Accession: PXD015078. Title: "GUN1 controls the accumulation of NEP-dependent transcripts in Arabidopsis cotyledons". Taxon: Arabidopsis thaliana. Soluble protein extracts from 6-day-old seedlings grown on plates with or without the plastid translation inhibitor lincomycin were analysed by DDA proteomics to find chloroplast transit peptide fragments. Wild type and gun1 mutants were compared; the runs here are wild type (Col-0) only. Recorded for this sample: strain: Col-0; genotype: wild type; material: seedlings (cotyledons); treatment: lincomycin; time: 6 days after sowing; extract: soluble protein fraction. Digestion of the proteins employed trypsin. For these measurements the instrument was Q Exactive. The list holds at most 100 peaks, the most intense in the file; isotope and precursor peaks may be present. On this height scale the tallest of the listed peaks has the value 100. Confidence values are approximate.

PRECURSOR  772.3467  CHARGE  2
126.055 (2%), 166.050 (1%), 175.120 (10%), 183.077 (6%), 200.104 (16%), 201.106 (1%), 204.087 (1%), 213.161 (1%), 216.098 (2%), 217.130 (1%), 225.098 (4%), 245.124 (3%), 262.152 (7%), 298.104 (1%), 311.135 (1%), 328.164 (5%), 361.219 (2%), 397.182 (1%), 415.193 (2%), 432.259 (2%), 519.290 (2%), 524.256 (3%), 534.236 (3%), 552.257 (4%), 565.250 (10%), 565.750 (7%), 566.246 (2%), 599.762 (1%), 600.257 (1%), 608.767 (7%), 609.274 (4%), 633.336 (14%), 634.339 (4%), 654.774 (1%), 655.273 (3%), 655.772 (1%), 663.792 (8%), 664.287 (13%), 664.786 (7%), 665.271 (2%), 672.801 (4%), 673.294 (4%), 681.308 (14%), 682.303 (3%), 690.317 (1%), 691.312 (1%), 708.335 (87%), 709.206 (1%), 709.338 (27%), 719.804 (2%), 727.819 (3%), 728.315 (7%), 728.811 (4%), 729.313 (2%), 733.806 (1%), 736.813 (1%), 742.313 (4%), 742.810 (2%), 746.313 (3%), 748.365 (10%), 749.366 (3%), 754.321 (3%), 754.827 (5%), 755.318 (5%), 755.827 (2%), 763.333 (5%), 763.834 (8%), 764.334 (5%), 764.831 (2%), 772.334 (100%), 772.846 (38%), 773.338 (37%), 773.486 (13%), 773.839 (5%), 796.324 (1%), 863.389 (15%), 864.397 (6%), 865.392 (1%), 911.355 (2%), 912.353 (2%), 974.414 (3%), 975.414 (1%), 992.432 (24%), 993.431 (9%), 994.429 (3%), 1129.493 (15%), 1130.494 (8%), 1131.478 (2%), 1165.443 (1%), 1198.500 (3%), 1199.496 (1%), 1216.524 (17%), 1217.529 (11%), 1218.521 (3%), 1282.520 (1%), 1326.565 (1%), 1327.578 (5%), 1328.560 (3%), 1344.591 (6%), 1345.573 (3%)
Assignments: y1 (175.120), y2 (262.152), y3 (361.219), y4 (432.259), y5 (519.290), y6 (633.336), y7 (748.365), y8 (863.389), y9 (992.432), y10 (1129.493), y10^2 (565.250), y11 (1216.524), y11^2 (608.767), y12 (1344.591), y12^2 (672.801), b2 (200.104), b3 (328.164), b4 (415.193), b5 (552.257), b6 (681.308), b7 (796.324), b8 (911.355), b12 (1282.520), y2-17 (245.124), y9-18 (974.414), y11-18 (1198.500), y11-18^2 (599.762), y11-17^2 (600.257), y12-18 (1326.565), y12-18^2 (663.792), y12-17^2 (664.287), y13-18^2 (727.819), y13-17^2 (728.315), b2-17 (183.077), b3-17 (311.135), b4-18 (397.182), b11-18 (1165.443), prec-18^2 (763.333), prec-17^2 (763.834), internal QS (216.098), internal SH (225.098), b2+i (201.106), y10^2+i (565.750), y11^2+i (609.274), y6+i (634.339), y12-17^2+i (664.786), y13-17^2+i (728.811), y13-17^2+2i (729.313), y7+i (749.366), prec-17^2+i (764.334), prec-17^2+2i (764.831), y8+i (864.397), b8+i (912.353), y9-18+i (975.414), y9+i (993.431), y9+2i (994.429), y10+i (1130.494), y11-18+i (1199.496), y11+i (1217.529)
Assignment: AQQSHEDDNSAVSR - 0.99
Modifications: none; Elemental formula: C59H94N22O27; Calculated mass: 1542.6659 Da; Error: +8.4 ppm; Share of listed intensity explained: 47%; Bond coverage: 12 of 13; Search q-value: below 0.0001; Residues whose order the peaks leave open: A1-Q2